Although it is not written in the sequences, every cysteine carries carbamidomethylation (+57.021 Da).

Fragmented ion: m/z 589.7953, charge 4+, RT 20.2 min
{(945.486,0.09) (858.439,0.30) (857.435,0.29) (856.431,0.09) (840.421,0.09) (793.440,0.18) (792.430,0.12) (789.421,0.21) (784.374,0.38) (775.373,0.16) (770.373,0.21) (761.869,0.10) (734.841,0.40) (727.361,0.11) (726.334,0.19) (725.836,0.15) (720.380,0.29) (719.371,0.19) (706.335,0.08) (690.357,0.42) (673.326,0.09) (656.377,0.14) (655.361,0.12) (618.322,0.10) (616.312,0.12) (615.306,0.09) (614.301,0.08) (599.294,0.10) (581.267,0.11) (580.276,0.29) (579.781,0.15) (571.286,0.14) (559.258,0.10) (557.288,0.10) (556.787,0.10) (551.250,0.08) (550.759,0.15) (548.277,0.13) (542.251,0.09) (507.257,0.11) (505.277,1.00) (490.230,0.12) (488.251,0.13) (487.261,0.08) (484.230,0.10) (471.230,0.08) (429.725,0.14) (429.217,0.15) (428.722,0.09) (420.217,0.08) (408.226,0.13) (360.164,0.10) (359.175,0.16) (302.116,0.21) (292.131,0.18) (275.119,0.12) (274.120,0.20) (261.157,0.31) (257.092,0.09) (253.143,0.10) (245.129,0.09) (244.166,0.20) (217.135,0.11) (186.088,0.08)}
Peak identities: 261.157: y2; 408.226: y3; 505.277: y4; 253.143: y4++; 690.357: y6; 789.421: y7; 599.294: b5; 706.335: b12++; 471.230: b12+++; 734.841: b13++; 490.230: b13+++; 784.374: b14++; 488.251: y4-NH3; 616.312: y5-NH3; 673.326: y6-NH3; 725.836: b13-H2O++; 726.334: b13-NH3++; 775.373: b14-H2O++; 359.175: internal PFN; 484.230: internal HKW[Dioxidation]; 557.288: internal YQHK
What it could be:
- LGYQHKW[Dioxidation]AGHNSGVVGQPFNK	0.35
Precursor neutral mass: 2355.152 Da

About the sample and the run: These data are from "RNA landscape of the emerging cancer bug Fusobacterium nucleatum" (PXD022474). Sample origin: Fusobacterium nucleatum subsp. nucleatum ATCC 23726. Sample details: strain: ATCC 23726. Enzyme: trypsin. Fragmentation was carried out by HCD, with Orbitrap Fusion as the instrument.